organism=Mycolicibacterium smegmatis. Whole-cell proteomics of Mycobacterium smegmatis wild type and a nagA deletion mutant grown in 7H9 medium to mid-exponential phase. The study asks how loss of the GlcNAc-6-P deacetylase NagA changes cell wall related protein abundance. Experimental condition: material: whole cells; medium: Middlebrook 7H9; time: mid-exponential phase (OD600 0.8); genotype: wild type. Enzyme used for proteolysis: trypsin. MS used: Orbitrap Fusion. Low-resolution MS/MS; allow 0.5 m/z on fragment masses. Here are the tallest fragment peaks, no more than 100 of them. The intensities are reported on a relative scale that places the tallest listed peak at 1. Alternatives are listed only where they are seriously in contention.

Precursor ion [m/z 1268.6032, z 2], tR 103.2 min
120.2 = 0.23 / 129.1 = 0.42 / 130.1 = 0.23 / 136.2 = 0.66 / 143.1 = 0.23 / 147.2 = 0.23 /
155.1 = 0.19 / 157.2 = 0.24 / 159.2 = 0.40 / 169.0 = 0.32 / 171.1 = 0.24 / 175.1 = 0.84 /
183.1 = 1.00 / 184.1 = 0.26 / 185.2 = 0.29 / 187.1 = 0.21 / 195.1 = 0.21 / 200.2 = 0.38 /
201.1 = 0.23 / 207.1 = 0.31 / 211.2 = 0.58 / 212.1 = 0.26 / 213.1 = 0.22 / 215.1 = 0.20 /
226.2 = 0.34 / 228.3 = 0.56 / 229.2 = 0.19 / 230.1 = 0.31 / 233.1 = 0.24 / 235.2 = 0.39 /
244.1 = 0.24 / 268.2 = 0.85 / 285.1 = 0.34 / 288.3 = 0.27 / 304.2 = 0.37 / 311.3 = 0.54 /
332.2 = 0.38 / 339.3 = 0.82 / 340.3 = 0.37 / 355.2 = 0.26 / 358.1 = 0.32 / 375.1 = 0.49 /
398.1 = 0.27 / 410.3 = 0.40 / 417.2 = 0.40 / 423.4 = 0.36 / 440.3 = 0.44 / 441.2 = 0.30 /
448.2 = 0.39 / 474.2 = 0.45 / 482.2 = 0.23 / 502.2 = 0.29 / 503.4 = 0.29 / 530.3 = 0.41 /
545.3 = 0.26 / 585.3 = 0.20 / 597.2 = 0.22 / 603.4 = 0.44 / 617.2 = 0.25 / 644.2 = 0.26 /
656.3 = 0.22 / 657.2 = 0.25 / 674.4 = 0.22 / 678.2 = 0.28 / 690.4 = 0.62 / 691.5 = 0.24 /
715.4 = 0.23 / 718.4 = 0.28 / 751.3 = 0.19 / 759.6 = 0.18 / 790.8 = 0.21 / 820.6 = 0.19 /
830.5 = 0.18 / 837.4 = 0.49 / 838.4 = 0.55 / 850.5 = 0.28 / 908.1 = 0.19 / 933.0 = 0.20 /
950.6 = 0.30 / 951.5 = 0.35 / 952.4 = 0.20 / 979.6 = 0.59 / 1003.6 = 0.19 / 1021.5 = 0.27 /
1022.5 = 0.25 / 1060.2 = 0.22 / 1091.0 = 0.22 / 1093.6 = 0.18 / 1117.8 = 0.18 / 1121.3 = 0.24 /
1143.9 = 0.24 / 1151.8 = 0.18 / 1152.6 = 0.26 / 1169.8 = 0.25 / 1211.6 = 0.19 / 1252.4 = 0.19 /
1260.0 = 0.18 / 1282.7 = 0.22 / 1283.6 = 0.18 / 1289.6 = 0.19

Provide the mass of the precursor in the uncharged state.
A neutral mass of 2535.192 Da follows from (m/z − 1.00728) × 2.

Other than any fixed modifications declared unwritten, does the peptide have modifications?
No reportable modification.

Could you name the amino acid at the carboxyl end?
Arginine, R.

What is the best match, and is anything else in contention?
AYPLGATYDGSGTNFALFSEVAER [confident, 99%]

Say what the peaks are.
y1	175.1
y3	375.1
y4	474.2
y5	603.4
y6	690.4
y8	950.6
y9	1021.5
y11	1282.7
y16++	850.5
b2	235.2
b3	332.2
b5	502.2
b7	674.4
y1-H2O	157.2
y5-H2O	585.3
b7-H2O	656.3
a2	207.1
a4	417.2
a6	545.3
y2 or a3	304.2
y7 or b8	837.4
immonium F	120.2
immonium Y	136.2
y6 isotope	691.5
y11 isotope	1283.6

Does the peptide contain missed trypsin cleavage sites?
No missed sites.

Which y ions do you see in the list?
y1, y3, y4, y5, y6, y8, y9, y11 and y16.

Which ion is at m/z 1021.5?
m/z 1021.5: y9, the last 9 residues (ALFSEVAER), charge 1+.